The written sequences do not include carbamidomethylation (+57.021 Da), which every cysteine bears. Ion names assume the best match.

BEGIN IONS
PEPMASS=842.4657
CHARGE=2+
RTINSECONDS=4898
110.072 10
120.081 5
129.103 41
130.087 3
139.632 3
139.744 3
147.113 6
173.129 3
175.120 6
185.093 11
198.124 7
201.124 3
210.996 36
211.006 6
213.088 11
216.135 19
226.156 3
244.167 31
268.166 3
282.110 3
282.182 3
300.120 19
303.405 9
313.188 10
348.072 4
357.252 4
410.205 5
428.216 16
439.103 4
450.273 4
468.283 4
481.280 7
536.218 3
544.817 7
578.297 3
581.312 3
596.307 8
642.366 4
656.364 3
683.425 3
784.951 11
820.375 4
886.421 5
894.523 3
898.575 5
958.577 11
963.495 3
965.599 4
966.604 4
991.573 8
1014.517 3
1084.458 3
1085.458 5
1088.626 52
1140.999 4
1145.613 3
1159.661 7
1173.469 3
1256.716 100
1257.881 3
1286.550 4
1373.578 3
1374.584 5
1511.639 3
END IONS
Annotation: 175.120 y1 +R, 683.425 y6, 894.523 y8 +PN, 991.573 y9 +P, 1088.626 y10 +P, 544.817 y10^2+, 1159.661 y11 +A, 1256.716 y12 +P, 784.951 y15^2+ +PSK, 213.088 b2 +DP, 300.120 b3 +S, 428.216 b4 +K, 596.307 b6 +PA, 282.110 b3-18, 410.205 b4-18, 578.297 b6-18, 185.093 a2, 198.124 int. SK-18, 216.135 int. SK, 226.156 int. KP, 313.188 int. PSK, 481.280 int. PSKPA
Ranking:
  DPSKPAPPPNPAQVLR	very strong
Molecular formula: C75H122N22O22
Monoisotopic mass: 1682.9104 Da
Error: +3.8 ppm
Matched intensity: 54%
Bond coverage: 10 of 15
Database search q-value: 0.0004
Measured neutral mass: 1682.917 Da
Residues whose order the peaks leave open: P9-N10, P11-L15

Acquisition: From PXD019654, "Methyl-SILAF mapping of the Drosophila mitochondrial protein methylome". The sample material stems from Drosophila melanogaster. Digested with trypsin. The technique used to fragment the peptides was HCD.